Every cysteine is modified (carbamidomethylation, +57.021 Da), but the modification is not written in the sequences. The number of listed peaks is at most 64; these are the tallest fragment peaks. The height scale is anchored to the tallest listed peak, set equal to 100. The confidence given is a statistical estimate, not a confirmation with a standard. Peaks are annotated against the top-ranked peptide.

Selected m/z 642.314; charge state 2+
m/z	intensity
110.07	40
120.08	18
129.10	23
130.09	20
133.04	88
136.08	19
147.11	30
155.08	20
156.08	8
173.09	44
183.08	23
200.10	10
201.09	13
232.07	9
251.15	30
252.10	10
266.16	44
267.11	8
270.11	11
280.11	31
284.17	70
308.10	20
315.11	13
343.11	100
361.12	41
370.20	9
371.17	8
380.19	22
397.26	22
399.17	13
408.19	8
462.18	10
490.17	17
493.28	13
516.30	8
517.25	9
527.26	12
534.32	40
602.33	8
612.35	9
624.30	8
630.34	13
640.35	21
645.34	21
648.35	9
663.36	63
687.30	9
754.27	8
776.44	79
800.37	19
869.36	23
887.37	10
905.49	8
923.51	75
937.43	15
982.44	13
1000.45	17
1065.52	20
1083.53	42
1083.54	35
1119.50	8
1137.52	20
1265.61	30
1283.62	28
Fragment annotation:
| m/z | ion |
|---|---|
| 147.11 | y1 +K |
| 284.17 | y2 +H |
| 397.26 | y3 +L |
| 534.32 | y4 +H |
| 663.36 | y5 +E |
| 776.44 | y6 +L |
| 923.51 | y7 +F |
| 1083.54 | y8 +C |
| 201.09 | b2 +EA |
| 361.12 | b3 +C |
| 887.37 | b7 |
| 1000.45 | b8 +L |
| 1137.52 | b9 +H |
| 129.10 | y1-H2O |
| 130.09 | y1-NH3 |
| 266.16 | y2-H2O |
| 516.30 | y4-H2O |
| 645.34 | y5-H2O |
| 905.49 | y7-H2O |
| 1065.52 | y8-H2O |
| 183.08 | b2-H2O |
| 343.11 | b3-H2O |
| 490.17 | b4-H2O |
| 869.36 | b7-H2O |
| 982.44 | b8-H2O |
| 1119.50 | b9-H2O |
| 173.09 | a2 |
| 1283.62 | precursor |
| 232.07 | int AC |
| 251.15 | int HL |
| 267.11 | int EH |
| 280.11 | int CF-CO |
| 308.10 | int CF |
| 380.19 | int LEH |
| 493.28 | int LEHL |
| 517.25 | int EHLH |
| 527.26 | int FLEH |
| 110.07 | H immonium |
| 120.08 | F immonium |
| 133.04 | C(cam) immonium |
ID: EACFLEHLHK - 99%
Mods: only the fixed ones; Calculated monoisotopic mass: 1282.6128 Da; Matched intensity: 79%; Cleavages seen: 8 of 9; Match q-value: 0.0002; Precursor neutral mass: 1282.613 Da; Order not shown by the fragments: E1-A2

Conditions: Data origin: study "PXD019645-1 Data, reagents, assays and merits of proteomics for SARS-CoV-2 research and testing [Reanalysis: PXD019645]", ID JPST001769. Proteins were cut into peptides with trypsin. Measured on Orbitrap Fusion Lumos.